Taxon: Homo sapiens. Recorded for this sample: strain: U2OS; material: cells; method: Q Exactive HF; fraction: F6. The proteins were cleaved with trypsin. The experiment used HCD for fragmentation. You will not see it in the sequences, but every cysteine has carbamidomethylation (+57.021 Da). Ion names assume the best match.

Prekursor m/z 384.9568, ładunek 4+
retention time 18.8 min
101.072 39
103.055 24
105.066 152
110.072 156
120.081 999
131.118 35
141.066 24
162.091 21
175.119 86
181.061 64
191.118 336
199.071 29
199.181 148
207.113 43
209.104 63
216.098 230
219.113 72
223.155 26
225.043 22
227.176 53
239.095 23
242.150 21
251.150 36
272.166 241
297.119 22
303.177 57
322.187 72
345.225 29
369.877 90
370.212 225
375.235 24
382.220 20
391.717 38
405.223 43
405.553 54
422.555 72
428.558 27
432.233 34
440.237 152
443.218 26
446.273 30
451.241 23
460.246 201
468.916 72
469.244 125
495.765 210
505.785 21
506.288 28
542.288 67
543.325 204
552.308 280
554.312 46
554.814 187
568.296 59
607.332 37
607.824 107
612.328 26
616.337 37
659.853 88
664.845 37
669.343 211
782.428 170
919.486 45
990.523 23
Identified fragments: y1 +R (175.119), y2 +Q (303.177), y3 +H (440.237), y4 +Q (568.296), y5 +T (669.343), y6 +L (782.428), y6^2 (391.717), y7 +H (919.486), y7^2 (460.246), y8 +A (990.523), y8^2 (495.765), y9^2 +I (552.308), y10^2 +Q (616.337), y11^2 +S (659.853), b2 +AF (219.113), y7-H2O^2 (451.241), y10-H2O^2 (607.332), y10-NH3^2 (607.824), a2 (191.118), int(AH) (209.104), int(SQ) (216.098), int(HL-CO) (223.155), int(QI) (242.150), int(HL) (251.150), int(IAH) (322.187), Imm-Q (101.072), Imm-H (110.072), Imm-F (120.081)
Match: AFSQIAHLTQHQR
Assignment confidence: 99%
Modified residues: none
Calculated mass: 1535.7957 Da
Precursor mass error: +1.5 ppm
Share of listed intensity explained: 62%
Bond coverage: 11 of 12
Residues the ladder does not order: A1-F2